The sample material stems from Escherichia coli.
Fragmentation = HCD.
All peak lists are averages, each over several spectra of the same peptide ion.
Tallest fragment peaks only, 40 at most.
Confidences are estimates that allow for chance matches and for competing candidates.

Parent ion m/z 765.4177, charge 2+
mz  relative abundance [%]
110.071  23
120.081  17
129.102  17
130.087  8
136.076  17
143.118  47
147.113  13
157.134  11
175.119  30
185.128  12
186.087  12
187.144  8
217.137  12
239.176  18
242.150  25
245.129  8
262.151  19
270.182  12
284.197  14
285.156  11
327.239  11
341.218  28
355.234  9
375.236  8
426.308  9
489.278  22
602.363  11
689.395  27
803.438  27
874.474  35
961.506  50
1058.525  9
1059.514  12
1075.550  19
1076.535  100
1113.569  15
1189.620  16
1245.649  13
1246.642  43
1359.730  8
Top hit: VALGLN[+0.9840]SANSINISR (0.99)
Mods: deamidation on N6
Formula: C64H112N20O23
Intensity explained: 71%
Protein match: Threonine synthase (thrC, P00934)
Protein positions: 204-218
Taxon: Escherichia coli
Fragment annotation: a2 143.118, AL-CO internal 157.134, y1 175.119, AL internal 185.128, AN internal 186.087, ALG internal 242.150, y2 262.151, b3 284.197, b4 341.218, ALGL internal 355.234, y3 375.236, y4 489.278, y5 602.363, y6 689.395, y7 803.438, y8 874.474, y9 961.506, y10-H2O 1058.525, y10-NH3 1059.514, y10 1076.535, y11 1189.620, y12 1246.642, y13 1359.730